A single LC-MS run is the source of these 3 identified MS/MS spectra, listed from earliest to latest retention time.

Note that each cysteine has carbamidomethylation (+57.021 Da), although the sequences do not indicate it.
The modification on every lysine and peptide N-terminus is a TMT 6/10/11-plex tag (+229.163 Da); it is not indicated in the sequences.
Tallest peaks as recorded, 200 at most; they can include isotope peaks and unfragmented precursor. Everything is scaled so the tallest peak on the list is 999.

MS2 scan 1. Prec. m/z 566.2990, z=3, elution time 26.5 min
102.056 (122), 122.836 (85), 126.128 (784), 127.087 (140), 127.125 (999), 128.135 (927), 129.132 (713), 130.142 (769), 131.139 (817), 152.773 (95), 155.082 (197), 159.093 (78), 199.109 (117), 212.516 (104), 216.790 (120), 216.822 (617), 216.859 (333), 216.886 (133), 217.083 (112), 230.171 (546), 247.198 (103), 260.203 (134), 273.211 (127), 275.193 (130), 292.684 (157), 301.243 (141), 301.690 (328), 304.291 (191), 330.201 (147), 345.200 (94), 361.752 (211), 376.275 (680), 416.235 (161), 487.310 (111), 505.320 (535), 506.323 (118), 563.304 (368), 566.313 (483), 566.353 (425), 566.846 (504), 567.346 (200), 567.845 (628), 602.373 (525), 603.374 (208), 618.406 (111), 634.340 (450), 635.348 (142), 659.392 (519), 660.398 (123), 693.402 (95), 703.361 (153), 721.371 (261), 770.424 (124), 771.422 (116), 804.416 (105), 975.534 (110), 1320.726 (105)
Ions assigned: imm. E (102.06) | reporter ion (126.13) | internal-GP-CO (127.09) | reporter ion (127.13) | reporter ion (128.14) | reporter ion (129.13) | reporter ion (130.14) | reporter ion (131.14) | internal-GP (155.08) | internal-SE (217.08) | tag ion (230.17) | y3-H2O^2 (292.68) | y3^2 (301.69) | y4^2 (330.20) | b1 (345.20) | y1 (376.28) | b2 (416.24) | y2-H2O (487.31) | y2 (505.32) | y2 M+1 (506.32) | b3 (563.30) | y3 (602.37) | y3 M+1 (603.37) | b4 (634.34) | b4 M+1 (635.35) | y4 (659.39) | y4 M+1 (660.40) | b5-H2O (703.36) | b5 (721.37) | y5-H2O (770.42) | y5-H2O M+1 (771.42) | b6-H2O (804.42)
Assignment: DAFASTSEGPEK
Confidence: 99%
Mods: only the fixed ones | Species: Rattus norvegicus

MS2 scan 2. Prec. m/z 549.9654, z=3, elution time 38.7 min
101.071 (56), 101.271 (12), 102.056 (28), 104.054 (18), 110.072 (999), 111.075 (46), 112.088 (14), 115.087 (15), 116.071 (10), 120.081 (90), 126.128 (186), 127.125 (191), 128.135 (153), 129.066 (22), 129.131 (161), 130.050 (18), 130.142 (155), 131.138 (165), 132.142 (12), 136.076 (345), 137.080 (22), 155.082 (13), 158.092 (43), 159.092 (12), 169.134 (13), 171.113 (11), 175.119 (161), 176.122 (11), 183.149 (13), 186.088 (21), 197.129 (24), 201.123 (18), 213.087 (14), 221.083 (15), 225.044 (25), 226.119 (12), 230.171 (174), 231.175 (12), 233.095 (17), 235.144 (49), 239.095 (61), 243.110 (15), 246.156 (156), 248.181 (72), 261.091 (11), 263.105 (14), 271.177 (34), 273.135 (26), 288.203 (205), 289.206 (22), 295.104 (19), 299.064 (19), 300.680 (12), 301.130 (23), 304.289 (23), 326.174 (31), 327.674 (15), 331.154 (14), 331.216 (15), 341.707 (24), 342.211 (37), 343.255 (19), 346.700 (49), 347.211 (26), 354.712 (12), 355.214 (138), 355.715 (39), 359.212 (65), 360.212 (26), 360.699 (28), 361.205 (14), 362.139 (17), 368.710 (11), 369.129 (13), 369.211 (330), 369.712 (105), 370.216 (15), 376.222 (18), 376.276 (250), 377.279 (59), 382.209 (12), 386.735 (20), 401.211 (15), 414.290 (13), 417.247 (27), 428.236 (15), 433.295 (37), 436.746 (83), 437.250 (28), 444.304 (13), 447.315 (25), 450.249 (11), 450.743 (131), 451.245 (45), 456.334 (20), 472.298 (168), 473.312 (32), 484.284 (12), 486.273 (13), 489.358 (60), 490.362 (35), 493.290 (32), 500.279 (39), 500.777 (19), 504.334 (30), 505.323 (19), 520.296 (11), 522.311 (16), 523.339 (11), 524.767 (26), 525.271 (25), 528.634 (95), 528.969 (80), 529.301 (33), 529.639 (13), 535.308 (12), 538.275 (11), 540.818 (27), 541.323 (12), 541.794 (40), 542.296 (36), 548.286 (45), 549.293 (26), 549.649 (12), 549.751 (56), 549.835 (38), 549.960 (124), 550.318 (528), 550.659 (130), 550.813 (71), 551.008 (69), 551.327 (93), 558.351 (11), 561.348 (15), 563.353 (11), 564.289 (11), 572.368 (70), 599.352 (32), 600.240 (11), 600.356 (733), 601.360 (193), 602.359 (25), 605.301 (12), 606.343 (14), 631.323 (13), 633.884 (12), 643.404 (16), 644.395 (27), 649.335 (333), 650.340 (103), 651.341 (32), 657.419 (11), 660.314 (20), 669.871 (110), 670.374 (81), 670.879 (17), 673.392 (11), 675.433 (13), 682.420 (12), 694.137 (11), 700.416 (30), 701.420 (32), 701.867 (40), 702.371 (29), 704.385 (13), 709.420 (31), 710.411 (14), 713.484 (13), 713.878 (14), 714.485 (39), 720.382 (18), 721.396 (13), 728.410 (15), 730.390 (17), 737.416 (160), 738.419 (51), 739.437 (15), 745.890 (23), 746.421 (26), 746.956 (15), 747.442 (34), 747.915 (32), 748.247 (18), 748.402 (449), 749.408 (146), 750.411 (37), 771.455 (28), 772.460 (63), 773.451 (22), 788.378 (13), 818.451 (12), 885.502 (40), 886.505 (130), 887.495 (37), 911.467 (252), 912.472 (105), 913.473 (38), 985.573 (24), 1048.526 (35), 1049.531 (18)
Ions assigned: imm. Q (101.07) | imm. E (102.06) | imm. M (104.05) | imm. H (110.07) | imm. H M+1 (111.08) | imm. R-NH3 (112.09) | reporter ion (126.13) | reporter ion (127.13) | reporter ion (128.14) | reporter ion (129.13) | reporter ion (130.14) | reporter ion (131.14) | reporter ion M+1 (132.14) | imm. Y (136.08) | imm. Y M+1 (137.08) | y1-NH3 (158.09) | y1 (175.12) | y1 M+1 (176.12) | internal-VT (201.12) | tag ion (230.17) | tag ion M+1 (231.18) | internal-TM (233.10) | internal-ME (261.09) | y2-NH3 (271.18) | internal-HY-CO (273.14) | y2 (288.20) | y2 M+1 (289.21) | internal-HY (301.13) | a1 (331.22) | b1 (359.21) | b4-NH3^2 (360.70) | b4-NH3^2 M+1 (361.21) | internal-TME (362.14) | b4^2 (369.21) | b4^2 M+1 (369.71) | b4^2 M+2 (370.22) | y3 (417.25) | a2 (444.30) | b5^2 (450.74) | b5^2 M+1 (451.25) | b2 (472.30) | b6^2 (500.28) | b6^2 M+1 (500.78) | y8^2 (524.77) | y8^2 M+1 (525.27) | b7-H2O^2 (541.79) | b7-H2O^2 M+1 (542.30) | y4 (548.29) | y4 M+1 (549.29) | p^3 (549.96) | b3 (600.36) | b3 M+1 (601.36) | b3 M+2 (602.36) | y5-H2O (631.32) | y5 (649.34) | y5 M+1 (650.34) | y5 M+2 (651.34) | a4 (709.42) | b4-NH3 (720.38) | y6-H2O (730.39) | b4 (737.42) | b4 M+1 (738.42) | y6 (748.40) | y6 M+1 (749.41) | y6 M+2 (750.41) | y7 (911.47) | y7 M+1 (912.47) | y7 M+2 (913.47) | y8 (1048.53) | y8 M+1 (1049.53)
Assignment: ELQHYVTMELR
Confidence: 99%
Mods: only the fixed ones | Species: Rattus norvegicus

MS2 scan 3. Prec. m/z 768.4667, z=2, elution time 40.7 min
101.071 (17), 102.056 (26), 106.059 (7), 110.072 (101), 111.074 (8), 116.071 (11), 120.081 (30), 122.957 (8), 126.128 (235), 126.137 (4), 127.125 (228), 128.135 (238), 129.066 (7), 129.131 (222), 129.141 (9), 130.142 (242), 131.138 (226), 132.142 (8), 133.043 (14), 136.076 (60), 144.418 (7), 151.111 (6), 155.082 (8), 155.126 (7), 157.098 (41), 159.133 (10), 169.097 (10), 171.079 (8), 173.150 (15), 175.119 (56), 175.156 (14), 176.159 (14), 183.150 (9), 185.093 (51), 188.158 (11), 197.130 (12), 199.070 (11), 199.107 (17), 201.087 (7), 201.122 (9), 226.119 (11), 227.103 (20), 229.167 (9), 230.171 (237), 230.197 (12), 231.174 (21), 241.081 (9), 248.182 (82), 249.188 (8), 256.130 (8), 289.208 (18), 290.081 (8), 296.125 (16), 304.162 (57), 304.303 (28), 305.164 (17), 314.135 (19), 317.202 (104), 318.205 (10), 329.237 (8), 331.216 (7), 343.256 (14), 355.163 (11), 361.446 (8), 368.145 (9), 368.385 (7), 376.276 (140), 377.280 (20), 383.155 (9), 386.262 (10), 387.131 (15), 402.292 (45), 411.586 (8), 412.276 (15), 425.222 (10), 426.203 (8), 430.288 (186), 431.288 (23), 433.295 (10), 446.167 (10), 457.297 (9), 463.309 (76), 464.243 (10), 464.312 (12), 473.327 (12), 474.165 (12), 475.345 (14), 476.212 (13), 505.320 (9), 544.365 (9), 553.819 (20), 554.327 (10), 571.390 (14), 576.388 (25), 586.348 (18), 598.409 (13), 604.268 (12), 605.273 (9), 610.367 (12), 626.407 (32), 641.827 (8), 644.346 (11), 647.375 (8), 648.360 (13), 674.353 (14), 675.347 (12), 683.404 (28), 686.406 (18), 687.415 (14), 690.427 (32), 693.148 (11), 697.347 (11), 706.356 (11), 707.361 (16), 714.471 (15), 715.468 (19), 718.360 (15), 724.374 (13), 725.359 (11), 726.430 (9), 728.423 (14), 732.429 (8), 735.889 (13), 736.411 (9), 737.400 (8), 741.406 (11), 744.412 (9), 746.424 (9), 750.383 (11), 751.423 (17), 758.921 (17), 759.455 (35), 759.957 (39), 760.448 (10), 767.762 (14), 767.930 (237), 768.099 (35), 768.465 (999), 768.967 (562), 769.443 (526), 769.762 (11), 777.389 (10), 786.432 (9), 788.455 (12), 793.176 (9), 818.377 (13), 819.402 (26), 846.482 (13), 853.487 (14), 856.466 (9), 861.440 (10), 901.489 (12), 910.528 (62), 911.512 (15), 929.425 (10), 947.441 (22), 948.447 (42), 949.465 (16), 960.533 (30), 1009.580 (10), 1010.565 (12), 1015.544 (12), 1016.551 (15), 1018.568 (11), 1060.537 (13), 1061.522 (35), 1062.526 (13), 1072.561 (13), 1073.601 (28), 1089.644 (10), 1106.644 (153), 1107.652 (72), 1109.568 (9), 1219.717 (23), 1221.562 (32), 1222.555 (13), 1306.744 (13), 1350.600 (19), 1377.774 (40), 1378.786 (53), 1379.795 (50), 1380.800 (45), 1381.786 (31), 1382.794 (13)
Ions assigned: reporter ion (126.13) | reporter ion (126.14) | reporter ion (127.13) | reporter ion (128.14) | reporter ion (129.13) | reporter ion (129.14) | reporter ion (130.14) | reporter ion (131.14) | reporter ion M+1 (132.14) | imm. Y (136.08) | tag ion (230.17) | tag ion M+1 (231.17) | a1 (289.21) | b1 (317.20) | b1 M+1 (318.21) | y1 (376.28) | y1 M+1 (377.28) | a2 (402.29) | b2-H2O (412.28) | b2 (430.29) | b2 M+1 (431.29) | y2 (463.31) | y2 M+1 (464.31) | y8^2 (553.82) | y3 (576.39) | a4 (598.41) | y9^2 (610.37) | b4 (626.41) | y4 (690.43) | p-H2O^2 (759.46) | p-NH3^2 (759.96) | p^2 (768.47) | p^2 M+1 (768.97) | b6 (846.48) | y5 (853.49) | y6 (910.53) | b7 (960.53) | y7 (1009.58) | b8 (1073.60) | y8 (1106.64) | y8 M+1 (1107.65) | y9 (1219.72)
Assignment: SLPVGYNISK
Confidence: 99%
Mods: only the fixed ones | Species: Rattus norvegicus

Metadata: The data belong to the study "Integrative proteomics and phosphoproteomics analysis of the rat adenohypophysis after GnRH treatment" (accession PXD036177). Species of origin: Rattus norvegicus. The enzyme used for digestion was trypsin. These are HCD spectra acquired on Q Exactive HF.